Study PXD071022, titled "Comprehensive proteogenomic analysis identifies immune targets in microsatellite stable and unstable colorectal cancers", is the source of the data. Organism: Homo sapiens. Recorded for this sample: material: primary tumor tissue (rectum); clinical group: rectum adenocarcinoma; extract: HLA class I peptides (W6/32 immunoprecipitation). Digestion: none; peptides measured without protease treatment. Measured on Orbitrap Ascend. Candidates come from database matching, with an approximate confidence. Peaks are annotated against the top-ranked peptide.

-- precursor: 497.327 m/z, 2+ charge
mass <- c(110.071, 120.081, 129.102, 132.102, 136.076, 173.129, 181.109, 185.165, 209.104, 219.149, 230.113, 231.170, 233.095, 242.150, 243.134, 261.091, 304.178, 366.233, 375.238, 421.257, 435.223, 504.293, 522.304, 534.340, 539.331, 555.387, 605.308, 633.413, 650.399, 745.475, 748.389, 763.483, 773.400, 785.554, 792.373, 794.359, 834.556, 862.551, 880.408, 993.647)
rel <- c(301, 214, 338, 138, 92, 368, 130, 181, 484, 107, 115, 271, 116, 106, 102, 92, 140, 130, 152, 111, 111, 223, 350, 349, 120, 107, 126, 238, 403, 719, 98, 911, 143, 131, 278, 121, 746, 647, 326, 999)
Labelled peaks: y1 +L = 132.102, y2 +V = 231.170, y7 = 785.554, b2 +HA = 209.104, b5 +LSL = 522.304, b6 +K = 650.399, b7 +I = 763.483, b8 +V = 862.551, b3-H2O = 304.178, b5-H2O = 504.293, b7-H2O = 745.475, a2 = 181.109, a8 = 834.556, p = 993.647, imm(H) = 110.071
Putative peptide: HALSLKIVL 99%
Monoisotopic mass: 992.6383 Da | Intensity explained: 61% | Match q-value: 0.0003 | Protein: Nuclear pore complex protein Nup155 (NUP155, O75694) | Measured neutral mass: 992.639 Da | Residues whose order the peaks leave open: H1-A2, L3-L5